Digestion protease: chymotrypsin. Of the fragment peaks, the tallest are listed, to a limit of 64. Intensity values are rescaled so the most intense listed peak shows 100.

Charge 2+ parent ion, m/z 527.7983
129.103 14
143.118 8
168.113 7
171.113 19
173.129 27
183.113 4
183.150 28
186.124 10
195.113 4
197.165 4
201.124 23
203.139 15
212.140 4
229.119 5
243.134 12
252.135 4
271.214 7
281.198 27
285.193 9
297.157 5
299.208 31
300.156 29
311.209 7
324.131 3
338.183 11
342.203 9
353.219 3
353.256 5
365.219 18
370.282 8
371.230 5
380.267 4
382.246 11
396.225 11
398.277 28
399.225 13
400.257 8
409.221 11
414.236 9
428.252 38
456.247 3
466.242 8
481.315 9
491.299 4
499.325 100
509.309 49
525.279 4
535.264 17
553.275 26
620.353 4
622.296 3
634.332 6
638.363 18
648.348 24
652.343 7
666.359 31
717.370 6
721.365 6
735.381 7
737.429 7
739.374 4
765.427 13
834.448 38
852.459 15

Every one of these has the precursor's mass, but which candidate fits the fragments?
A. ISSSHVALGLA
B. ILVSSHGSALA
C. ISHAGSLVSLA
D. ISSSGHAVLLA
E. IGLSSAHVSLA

Choice C, ISHAGSLVSLA. b and y ion matches: 3 for A, 2 for B, 9 for C, 4 for D and 6 for E.

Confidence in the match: 99%
Identified fragments:
| m/z | ion |
|---|---|
| 834.448 | b9-H2O+ |
| 666.359 | b7+ |
| 173.129 | a2+ |
| 553.275 | b6+ |
| 648.348 | b7-H2O+ |
| 201.124 | b2+ |
| 638.363 | a7+ |
| 535.264 | b6-H2O+ |
| 203.139 | y2+ |
| 852.459 | b9+ |
| 765.427 | b8+ |
| 338.183 | b3+ |
| 409.221 | b4+ |
| 466.242 | b5+ |
| 737.429 | a8+ |
| 371.230 | y4-H2O+ |
| 525.279 | a6+ |
| 183.113 | b2-H2O+ |